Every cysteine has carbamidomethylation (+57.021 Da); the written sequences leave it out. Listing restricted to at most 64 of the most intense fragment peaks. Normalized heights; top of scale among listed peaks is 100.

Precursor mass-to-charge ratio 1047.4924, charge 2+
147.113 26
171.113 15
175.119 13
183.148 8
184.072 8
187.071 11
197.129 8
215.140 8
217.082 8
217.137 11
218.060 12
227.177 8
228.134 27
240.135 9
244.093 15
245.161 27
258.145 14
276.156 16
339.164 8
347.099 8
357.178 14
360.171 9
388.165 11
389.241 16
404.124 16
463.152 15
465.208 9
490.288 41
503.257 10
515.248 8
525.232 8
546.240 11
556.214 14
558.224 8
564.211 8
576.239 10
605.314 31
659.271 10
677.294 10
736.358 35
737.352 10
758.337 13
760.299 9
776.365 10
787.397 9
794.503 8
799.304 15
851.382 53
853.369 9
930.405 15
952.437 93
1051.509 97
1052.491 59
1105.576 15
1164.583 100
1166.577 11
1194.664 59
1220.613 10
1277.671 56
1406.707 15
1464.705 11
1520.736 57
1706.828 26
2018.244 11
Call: GLGCGEGGEIIVTDMDTIEK
Assignment confidence: 99%
Modifications: only the fixed ones
Elemental formula: C86H144N22O34S2
Calculated mass: 2092.9657 Da
Bond coverage: 16 of 19
Taxon: Homo sapiens
What each peak is: 1164.583 -> y10; 1051.509 -> y9; 952.437 -> y8; 1520.736 -> y14; 1277.671 -> y11; 851.382 -> y7; 490.288 -> y4; 736.358 -> y6; 605.314 -> y5; 228.134 -> b3; 1706.828 -> y16; 147.113 -> y1; 389.241 -> y3; 404.124 -> internal GCGE; 276.156 -> y2; 171.113 -> b2; 463.152 -> internal TDMD; 244.093 -> internal GEG; 1406.707 -> y12; 799.304 -> b9-H2O; 930.405 -> b10; 357.178 -> internal GGEI; 556.214 -> b6-H2O; 258.145 -> y2-H2O; 218.060 -> internal GC; 187.071 -> internal GE; 388.165 -> b4; 360.171 -> a4; 217.082 -> internal TD; 197.129 -> internal TI-H2O; 227.177 -> internal II; 215.140 -> internal TI

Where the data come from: Sample organism: Homo sapiens. Experimental condition: material: colon mucosa biopsy (sigmoid); clinical group: ulcerative colitis (non-inflamed tissue); method: nanoLC C18, Q Exactive Plus, positive DDA, label-free. The fragments were produced by HCD.